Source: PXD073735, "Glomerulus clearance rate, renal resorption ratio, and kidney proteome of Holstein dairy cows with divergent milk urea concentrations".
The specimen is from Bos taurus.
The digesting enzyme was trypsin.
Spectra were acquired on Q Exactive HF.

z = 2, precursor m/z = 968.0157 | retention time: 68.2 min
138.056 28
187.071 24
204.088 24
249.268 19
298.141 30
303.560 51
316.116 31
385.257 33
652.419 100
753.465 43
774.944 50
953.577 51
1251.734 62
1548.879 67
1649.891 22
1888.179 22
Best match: GEEAPAEGGALSLTPGLPIR (very likely, 90%)
Formula: C84H139N23O29
Monoisotopic mass: 1934.0109 Da
Bond coverage: 8 of 19
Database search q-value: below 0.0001
From protein: Lipopolysaccharide-responsive and beige-like anchor protein (LRBA, A0A3Q1MGD3)
Location: 24-43
Protein's organism: Bos taurus
Identified fragments: 652.419 = y6; 1548.879 = y16; 1251.734 = y13; 953.577 = y9; 774.944 = y16(2+); 753.465 = y7; 385.257 = y3; 316.116 = b3; 298.141 = internal EAP; 187.071 = b2